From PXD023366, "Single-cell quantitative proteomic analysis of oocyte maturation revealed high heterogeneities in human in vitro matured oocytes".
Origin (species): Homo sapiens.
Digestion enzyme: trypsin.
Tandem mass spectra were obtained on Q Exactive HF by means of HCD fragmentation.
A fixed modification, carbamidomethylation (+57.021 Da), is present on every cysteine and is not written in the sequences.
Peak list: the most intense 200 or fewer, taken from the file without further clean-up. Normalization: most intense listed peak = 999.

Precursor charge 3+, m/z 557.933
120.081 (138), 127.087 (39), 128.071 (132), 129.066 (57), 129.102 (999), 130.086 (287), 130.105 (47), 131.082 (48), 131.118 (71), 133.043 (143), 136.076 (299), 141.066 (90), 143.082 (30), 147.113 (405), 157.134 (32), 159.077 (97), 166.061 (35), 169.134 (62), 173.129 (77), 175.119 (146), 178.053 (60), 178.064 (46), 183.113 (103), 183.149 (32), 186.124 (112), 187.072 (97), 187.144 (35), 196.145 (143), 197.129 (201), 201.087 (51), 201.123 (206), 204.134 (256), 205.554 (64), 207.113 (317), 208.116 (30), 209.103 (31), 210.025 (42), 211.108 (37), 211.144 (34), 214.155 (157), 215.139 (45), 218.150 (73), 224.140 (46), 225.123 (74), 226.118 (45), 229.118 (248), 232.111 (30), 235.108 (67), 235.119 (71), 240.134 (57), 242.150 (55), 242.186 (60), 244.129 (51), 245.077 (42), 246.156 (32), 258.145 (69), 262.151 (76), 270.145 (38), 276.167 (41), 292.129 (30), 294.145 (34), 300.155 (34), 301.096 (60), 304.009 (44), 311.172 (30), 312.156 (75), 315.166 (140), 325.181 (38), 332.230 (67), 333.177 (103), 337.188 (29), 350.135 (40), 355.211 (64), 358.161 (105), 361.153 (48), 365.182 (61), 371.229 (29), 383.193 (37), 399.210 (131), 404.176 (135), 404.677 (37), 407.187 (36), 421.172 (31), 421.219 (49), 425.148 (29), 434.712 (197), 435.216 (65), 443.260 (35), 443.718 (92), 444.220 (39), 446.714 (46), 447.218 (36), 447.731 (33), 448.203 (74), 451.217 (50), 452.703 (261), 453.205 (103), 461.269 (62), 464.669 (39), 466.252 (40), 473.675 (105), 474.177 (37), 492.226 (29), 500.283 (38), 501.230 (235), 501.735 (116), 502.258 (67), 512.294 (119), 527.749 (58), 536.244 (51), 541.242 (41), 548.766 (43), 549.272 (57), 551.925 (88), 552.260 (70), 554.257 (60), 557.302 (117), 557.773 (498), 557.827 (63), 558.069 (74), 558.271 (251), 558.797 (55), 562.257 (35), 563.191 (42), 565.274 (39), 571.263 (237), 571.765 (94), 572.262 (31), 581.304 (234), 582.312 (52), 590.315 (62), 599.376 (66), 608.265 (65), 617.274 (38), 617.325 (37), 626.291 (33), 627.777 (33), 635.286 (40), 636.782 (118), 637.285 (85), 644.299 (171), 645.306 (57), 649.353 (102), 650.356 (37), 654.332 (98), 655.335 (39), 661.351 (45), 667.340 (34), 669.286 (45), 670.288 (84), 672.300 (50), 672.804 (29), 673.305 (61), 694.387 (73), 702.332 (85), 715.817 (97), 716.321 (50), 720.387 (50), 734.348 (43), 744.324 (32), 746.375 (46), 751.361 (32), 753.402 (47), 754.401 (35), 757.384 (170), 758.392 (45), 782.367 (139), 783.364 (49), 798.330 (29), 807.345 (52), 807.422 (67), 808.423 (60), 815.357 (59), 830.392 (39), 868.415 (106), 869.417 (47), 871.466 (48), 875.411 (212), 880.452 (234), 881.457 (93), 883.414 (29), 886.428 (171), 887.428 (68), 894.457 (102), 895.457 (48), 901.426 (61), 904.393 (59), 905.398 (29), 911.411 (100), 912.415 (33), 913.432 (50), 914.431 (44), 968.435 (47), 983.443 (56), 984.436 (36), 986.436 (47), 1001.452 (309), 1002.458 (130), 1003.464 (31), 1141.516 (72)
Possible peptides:
  QLSAMSCSSAHLHSR [high, 90%]
Modified residues: only the fixed ones | Formula: C66H110N24O23S2 | Calculated monoisotopic mass: 1670.7617 Da | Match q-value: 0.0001 | Species: Homo sapiens
What each peak is:
immonium C(cam): 133.043
y1: 175.119
a2: 214.155
b2-H2O: 224.140
b2-NH3: 225.123
b2: 242.150
y2: 262.151
b3-H2O: 311.172
b3-NH3: 312.156
y5++: 325.181
b4-NH3: 383.193
y3: 399.210
y8++: 447.731
y4: 512.294
y9++: 527.749
p-H2O+++: 551.925
p-H2O+++ M+1: 552.260
y10-H2O++: 562.257
y10++: 571.263
y10++ M+1: 571.765
y10++ M+2: 572.262
y11-H2O++: 627.777
y11++: 636.782
y11++ M+1: 637.285
y5: 649.353
y5 M+1: 650.356
y12++: 672.300
y12++ M+1: 672.804
y13++: 715.817
y13++ M+1: 716.321
y6: 720.387
y7: 807.422
y7 M+1: 808.423
y8: 894.457
y8 M+1: 895.457
y10: 1141.516